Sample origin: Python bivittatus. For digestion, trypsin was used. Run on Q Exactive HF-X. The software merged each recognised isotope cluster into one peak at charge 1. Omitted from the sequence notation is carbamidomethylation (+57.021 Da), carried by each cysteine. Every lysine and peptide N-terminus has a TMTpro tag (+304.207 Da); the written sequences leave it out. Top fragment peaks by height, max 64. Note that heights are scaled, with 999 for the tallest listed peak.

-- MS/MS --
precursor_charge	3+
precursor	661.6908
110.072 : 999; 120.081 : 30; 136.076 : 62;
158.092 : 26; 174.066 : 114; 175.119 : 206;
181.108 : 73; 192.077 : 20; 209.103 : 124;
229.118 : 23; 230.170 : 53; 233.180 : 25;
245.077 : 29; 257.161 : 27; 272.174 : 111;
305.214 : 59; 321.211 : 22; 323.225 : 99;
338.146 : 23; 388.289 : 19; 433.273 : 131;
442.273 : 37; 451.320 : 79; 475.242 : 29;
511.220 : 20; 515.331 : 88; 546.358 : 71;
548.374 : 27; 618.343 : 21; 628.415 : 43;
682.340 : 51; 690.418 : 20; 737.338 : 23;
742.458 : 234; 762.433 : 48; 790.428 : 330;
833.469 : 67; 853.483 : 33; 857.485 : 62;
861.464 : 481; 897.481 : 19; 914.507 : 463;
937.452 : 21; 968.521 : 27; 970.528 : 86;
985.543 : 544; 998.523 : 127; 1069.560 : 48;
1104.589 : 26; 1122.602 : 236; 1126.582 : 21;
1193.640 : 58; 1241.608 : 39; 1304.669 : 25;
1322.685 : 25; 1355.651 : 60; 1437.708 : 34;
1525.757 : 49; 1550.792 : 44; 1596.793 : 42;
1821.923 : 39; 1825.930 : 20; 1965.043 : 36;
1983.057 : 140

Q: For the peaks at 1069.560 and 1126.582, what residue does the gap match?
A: The distance between the peaks is 57.022, which fits the residue mass of glycine (G), 57.021.

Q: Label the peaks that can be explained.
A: 175.119 y(1) +R; 515.331 y(5); 628.415 y(6) +L; 742.458 y(7) +N; 857.485 y(8) +D; 914.507 y(9) +G; 985.543 y(10) +A; 1122.602 y(11) +H; 1193.640 y(12) +A; 1322.685 y(13) +Q[Deamidated]; 1437.708 y(14) +D; 1550.792 y(15) +L; 433.273 b(1) +Q; 546.358 b(2) +L; 790.428 b(4) +DQ[Deamidated]; 861.464 b(5) +A; 998.523 b(6) +H; 1069.560 b(7) +A; 1126.582 b(8) +G; 1241.608 b(9) +D; 1355.651 b(10) +N; 1525.757 b(12) +LG; 1596.793 b(13) +A; 158.092 y(1)-17; 257.161 y(2)-17; 897.481 y(9)-17; 968.521 y(10)-17; 1104.589 y(11)-18; 1304.669 y(13)-18; 762.433 a(4); 833.469 a(5); 970.528 a(6); 1983.057 precursor; 181.108 internal-AH-28; 209.103 internal-AH; 229.118 internal-LD; 245.077 internal-DQ[Deamidated]; 338.146 internal-Q[Deamidated]AH; 110.072 H immonium; 305.214 cleaved tag

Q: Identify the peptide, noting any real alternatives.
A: QLDQ[Deamidated]AHAGDNLGALVR, probability 0.99

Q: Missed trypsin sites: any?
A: Zero.

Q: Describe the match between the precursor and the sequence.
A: The error is 0.0 ppm relative to the theoretical m/z of 661.6908.

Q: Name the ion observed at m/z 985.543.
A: m/z 985.543 = y(10); the last 10 residues (AGDNLGALVR), charge 1+.